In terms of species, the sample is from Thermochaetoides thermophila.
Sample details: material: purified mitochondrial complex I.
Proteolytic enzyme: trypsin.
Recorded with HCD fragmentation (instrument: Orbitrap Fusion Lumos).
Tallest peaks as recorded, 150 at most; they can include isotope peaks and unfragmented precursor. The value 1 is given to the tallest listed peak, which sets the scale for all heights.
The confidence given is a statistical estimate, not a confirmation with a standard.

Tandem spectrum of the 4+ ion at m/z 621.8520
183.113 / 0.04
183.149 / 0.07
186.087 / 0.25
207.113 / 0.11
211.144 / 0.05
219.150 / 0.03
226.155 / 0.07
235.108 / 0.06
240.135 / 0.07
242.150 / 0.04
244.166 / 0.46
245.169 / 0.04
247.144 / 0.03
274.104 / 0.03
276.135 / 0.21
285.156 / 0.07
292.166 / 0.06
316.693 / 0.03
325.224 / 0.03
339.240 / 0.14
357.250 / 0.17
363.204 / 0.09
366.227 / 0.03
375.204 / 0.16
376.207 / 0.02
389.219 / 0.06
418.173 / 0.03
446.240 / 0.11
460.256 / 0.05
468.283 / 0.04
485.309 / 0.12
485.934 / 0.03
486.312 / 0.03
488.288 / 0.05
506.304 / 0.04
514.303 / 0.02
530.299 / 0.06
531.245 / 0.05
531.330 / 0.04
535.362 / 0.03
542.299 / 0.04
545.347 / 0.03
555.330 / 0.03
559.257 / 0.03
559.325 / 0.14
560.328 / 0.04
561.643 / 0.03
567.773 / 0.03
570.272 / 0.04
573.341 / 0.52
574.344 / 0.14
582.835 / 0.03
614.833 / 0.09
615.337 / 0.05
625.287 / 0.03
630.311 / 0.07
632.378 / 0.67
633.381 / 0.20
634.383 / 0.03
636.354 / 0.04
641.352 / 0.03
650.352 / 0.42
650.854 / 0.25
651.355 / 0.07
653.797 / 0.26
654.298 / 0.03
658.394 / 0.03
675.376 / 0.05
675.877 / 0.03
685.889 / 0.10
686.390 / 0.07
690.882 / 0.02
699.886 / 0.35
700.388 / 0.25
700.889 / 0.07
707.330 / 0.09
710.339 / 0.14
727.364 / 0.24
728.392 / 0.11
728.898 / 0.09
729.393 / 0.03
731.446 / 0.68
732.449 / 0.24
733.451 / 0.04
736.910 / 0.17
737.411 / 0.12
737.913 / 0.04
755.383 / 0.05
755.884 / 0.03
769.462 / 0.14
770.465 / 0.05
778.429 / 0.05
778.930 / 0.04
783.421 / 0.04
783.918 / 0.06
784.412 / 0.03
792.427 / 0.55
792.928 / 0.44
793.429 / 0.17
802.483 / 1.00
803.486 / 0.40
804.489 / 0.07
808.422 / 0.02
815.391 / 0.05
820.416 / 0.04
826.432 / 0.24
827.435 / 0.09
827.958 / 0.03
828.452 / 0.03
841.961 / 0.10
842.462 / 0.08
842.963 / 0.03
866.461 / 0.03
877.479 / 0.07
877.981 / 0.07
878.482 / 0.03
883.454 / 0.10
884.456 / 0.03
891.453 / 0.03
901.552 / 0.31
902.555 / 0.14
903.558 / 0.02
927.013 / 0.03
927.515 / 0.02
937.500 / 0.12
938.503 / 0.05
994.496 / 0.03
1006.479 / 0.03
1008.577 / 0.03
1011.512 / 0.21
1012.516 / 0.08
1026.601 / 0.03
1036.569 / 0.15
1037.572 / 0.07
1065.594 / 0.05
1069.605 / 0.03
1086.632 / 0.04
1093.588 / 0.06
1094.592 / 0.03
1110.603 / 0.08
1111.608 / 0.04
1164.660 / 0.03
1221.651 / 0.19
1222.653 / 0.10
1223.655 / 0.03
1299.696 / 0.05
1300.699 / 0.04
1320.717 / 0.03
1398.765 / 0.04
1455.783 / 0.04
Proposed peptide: AYKPIPVKESDAVGQVAVFQLPK
Conf.: 99%
Modified residues: none | Formula: C116H186N28O32 | Monoisotopic mass: 2483.3788 Da | Precursor error: +0.0 ppm | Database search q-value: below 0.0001 | Protein: Putative carbohydrate binding protein (CTHT_0054770, G0SBU0) | Protein positions: 514-536 | Taxon: Chaetomium thermophilum | Observed mass: 2483.379 Da
Fragment assignments: {"244.166": "y2", "357.250": "y3", "485.309": "y4", "632.378": "y5", "316.693": "y5²⁺", "731.446": "y6", "366.227": "y6²⁺", "802.483": "y7", "901.552": "y8", "1086.632": "y10", "235.108": "b2", "363.204": "b3", "460.256": "b4", "573.341": "b5", "769.462": "b7", "1026.601": "b9", "614.833": "b11²⁺", "1299.696": "b12", "650.352": "b12²⁺", "1398.765": "b13", "699.886": "b13²⁺", "1455.783": "b14", "728.392": "b14²⁺", "485.934": "b14³⁺", "792.427": "b15²⁺", "841.961": "b16²⁺", "561.643": "b16³⁺", "877.479": "b17²⁺", "927.013": "b18²⁺", "226.155": "y2-H2O", "339.240": "y3-H2O", "468.283": "y4-NH3", "1069.605": "y10-NH3", "555.330": "b5-H2O", "641.352": "b12-H2O²⁺", "690.882": "b13-H2O²⁺", "783.421": "b15-H2O²⁺", "783.918": "b15-NH3²⁺", "207.113": "a2", "545.347": "a5", "183.149": "internal-PI-CO", "186.087": "internal-GQ", "211.144": "internal-PI", "219.150": "internal-VF-CO", "242.150": "internal-QL", "247.144": "internal-VF", "274.104": "internal-SDA", "276.135": "internal-FQ", "285.156": "internal-VGQ", "292.166": "internal-YK", "325.224": "internal-PVK", "375.204": "internal-VFQ", "389.219": "internal-YKP", "446.240": "internal-AVFQ", "488.288": "internal-VFQL", "535.362": "internal-PIPVK", "245.169": "y2 isotope", "376.207": "internal-VFQ isotope", "486.312": "y4 isotope", "574.344": "b5 isotope", "615.337": "b11²⁺ isotope", "633.381": "y5 isotope", "634.383": "y5 2nd isotope", "650.854": "b12²⁺ isotope", "651.355": "b12²⁺ 2nd isotope", "700.388": "b13²⁺ isotope", "700.889": "b13²⁺ 2nd isotope", "728.898": "b14²⁺ isotope", "732.449": "y6 isotope", "733.451": "y6 2nd isotope", "770.465": "b7 isotope", "792.928": "b15²⁺ isotope", "793.429": "b15²⁺ 2nd isotope", "803.486": "y7 isotope", "804.489": "y7 2nd isotope", "842.462": "b16²⁺ isotope", "842.963": "b16²⁺ 2nd isotope", "877.981": "b17²⁺ isotope", "878.482": "b17²⁺ 2nd isotope", "902.555": "y8 isotope", "903.558": "y8 2nd isotope", "927.515": "b18²⁺ isotope", "1300.699": "b12 isotope"}
Probably co-isolated: GSDWLGDQDAIHYMTR/3 at m/z 622.28, with y4 570.272, y5 707.330, y6 820.416, y7 891.453, y8 1006.479